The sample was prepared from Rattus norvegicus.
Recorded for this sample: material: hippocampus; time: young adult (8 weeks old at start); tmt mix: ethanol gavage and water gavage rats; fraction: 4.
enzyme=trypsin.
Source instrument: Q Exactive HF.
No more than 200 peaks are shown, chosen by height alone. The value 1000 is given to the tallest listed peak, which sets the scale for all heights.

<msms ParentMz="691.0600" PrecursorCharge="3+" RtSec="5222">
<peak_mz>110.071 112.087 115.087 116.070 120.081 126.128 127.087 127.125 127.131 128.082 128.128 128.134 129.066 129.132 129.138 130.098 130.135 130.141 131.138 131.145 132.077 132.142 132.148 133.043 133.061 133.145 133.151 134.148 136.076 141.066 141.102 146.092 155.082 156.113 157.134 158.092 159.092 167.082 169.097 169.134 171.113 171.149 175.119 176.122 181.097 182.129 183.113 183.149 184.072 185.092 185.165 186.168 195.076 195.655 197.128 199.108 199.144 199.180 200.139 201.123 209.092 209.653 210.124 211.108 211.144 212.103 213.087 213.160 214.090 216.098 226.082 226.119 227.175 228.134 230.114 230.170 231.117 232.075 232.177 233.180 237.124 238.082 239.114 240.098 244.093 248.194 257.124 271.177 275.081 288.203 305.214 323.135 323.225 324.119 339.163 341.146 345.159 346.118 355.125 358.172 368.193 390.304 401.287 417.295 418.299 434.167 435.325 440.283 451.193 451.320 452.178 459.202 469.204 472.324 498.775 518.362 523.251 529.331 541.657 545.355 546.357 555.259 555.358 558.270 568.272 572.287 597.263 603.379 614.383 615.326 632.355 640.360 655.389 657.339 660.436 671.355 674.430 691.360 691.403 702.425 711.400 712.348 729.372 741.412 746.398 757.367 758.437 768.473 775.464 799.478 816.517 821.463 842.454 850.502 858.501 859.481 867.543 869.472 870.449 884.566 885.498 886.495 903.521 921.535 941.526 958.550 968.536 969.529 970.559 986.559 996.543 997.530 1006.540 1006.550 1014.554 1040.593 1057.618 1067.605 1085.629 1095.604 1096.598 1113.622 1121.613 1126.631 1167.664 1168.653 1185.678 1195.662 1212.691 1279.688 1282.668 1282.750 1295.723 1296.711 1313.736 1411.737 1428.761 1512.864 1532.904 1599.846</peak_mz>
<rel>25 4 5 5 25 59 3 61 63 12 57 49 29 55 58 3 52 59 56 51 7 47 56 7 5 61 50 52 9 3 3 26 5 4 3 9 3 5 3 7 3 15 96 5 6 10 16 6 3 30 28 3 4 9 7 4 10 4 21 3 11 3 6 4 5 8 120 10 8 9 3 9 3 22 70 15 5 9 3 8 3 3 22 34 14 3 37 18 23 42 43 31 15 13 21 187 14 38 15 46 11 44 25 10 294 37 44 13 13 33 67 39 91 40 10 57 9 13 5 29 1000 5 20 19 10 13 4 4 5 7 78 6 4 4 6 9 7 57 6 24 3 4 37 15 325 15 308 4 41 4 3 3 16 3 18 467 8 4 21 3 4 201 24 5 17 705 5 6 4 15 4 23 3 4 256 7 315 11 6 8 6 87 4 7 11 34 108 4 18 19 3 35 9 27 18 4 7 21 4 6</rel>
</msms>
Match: [+304.2071]-LQPDQQVVINC[+57.0215]AIIR
Est. probability: 0.99
Modifications: a TMTpro tag on the N-terminus and carbamidomethylation on C11
Formula: C84[13C]7H156N24[15N]2O26S
Precursor error: +0.1 ppm
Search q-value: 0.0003
Species: Rattus norvegicus
Explained peaks:
b2: 546.357
y8: 958.550
y7: 859.481
y6: 746.398
y9: 1057.618
b4: 758.437
b1: 418.299
b6: 1014.554
b5: 886.495
internal-QPD: 341.146
internal-PD: 213.087
y10: 1185.678
y1: 175.119
internal-QPDQ: 469.204
b7: 1113.622
y5: 632.355
tag reporter: 127.131
tag reporter: 133.145
tag reporter: 127.125
tag reporter: 126.128
tag reporter: 130.141
tag reporter: 129.138
a2: 518.362
tag reporter: 128.128
tag reporter: 132.148
tag reporter: 131.138
tag reporter: 129.132
tag reporter: 130.135
tag reporter: 134.148
tag reporter: 131.145
tag reporter: 133.151
tag reporter: 128.134
tag reporter: 132.142
a1: 390.304
intact tag: 305.214
y2: 288.203
y4: 472.324
internal-INC[+57.0215]A: 459.202
internal-NC[+57.0215]A: 346.118
y6-NH3: 729.372
internal-QQ: 257.124
y10-NH3: 1168.653
internal-PD-CO: 185.092
internal-VI-CO: 185.165
y11-NH3: 1296.711
y3: 401.287
b6-NH3: 997.530
internal-NC[+57.0215]: 275.081
internal-QV: 228.134
internal-QV-CO: 200.139
y11: 1313.736
y2-NH3: 271.177
a5: 858.501
b8: 1212.691
y8-NH3: 941.526
y7-NH3: 842.454
internal-VV-CO: 171.149
b4-NH3: 741.412
a6: 986.559
internal-DQ: 244.093
internal-C[+57.0215]AI: 345.159
internal-QVVI: 440.283
b2-NH3: 529.331
internal-VV: 199.144
internal-VI: 213.160
internal-PDQQV: 568.272
internal-DQ-CO: 216.098
internal-C[+57.0215]A: 232.075
y1-NH3: 158.092
internal-QP: 226.119
b7-H2O: 1095.604
internal-PD 13C: 214.090
y9-NH3: 1040.593
C(cam) immonium: 133.043
y12: 1428.761
y5-NH3: 615.326
b7-H2O 13C: 1096.598
a7: 1085.629
b11: 1599.846
y1 13C: 176.122
b5-NH3: 869.472
b6-H2O: 996.543
R-NH3 immonium: 112.087
b8-NH3: 1195.662
internal-II-CO: 199.180
y12-NH3: 1411.737
internal-II: 227.175
internal-VI-CO 13C: 186.168